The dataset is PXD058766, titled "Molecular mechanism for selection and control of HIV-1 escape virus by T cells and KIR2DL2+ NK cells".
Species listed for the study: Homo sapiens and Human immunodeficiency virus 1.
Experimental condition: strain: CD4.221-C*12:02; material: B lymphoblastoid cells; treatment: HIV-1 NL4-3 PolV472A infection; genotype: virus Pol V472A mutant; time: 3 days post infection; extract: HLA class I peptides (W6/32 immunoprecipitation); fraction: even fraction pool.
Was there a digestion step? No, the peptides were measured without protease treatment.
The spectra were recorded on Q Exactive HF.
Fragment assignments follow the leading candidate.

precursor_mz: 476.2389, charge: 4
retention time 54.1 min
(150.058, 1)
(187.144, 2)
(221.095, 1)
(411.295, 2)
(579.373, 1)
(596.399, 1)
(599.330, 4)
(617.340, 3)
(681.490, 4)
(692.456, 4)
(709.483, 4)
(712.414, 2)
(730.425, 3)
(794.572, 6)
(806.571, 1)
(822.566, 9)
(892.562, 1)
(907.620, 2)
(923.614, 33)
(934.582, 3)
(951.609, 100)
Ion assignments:
187.144 a2
Top hit: TIEKFEKEAAEMGKGSF, probability 0.60 or something unlisted, probability 0.40
Observed mass: 1900.926 Da